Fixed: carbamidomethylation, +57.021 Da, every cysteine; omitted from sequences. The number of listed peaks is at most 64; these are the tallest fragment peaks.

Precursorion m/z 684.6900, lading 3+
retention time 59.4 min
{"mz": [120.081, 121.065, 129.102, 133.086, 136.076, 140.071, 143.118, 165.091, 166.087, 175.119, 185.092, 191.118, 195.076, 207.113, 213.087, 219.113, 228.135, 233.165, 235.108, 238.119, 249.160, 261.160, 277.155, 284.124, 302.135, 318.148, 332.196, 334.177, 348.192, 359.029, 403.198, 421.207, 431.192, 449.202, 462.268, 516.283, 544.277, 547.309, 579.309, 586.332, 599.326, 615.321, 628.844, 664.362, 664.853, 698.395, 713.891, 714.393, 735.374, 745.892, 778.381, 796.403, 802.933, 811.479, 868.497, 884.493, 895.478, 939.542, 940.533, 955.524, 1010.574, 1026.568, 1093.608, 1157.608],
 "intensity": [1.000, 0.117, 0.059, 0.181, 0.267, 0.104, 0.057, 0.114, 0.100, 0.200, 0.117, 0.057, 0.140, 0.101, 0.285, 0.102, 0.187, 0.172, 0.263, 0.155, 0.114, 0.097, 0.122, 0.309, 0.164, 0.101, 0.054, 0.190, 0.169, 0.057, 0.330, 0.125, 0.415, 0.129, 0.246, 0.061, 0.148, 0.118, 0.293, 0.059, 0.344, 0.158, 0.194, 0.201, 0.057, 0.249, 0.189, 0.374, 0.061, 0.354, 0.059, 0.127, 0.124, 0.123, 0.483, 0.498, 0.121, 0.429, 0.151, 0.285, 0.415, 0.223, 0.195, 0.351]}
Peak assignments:
  120.08 imm F
  136.08 imm Y
  175.12 y1
  191.12 int. AF-CO
  207.11 int. YA-CO
  213.09 b2-H2O
  219.11 int. AF
  233.17 int. FI-CO
  235.11 int. YA
  249.16 int. IY-CO
  261.16 int. FI
  277.16 int. IY
  284.12 b3-H2O
  302.14 b3
  318.15 int. AVM(ox)
  332.20 int. AFI
  334.18 int. YAV
  348.19 int. IYA
  421.21 a4
  431.19 b4-H2O
  449.20 b4
  462.27 y4
  544.28 b5-H2O
  547.31 y11-CH4SO^2
  579.31 y11^2
  599.33 y5
  628.84 y12^2
  664.36 y13^2
  698.40 y6
  713.89 y14-CH4SO^2
  745.89 y14^2
  778.38 b7-H2O
  811.48 y7
  868.50 y8
  939.54 y9
  1010.57 y10
  1093.61 y11-CH4SO
  1157.61 y11
Interpretation: ETAFIYAVM(ox)AAGLVHSVTR
Confidence in the match: 0.99
Mods: oxidation on M9 | Elemental formula: C92H146N24O27S | Source protein: Protein Wnt-16 (WNT16, Q9UBV4) | Organism: Homo sapiens | Neutral mass: 2051.048 Da

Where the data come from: Material from Homo sapiens was analysed. Protease: trypsin. Method used for fragmentation: HCD.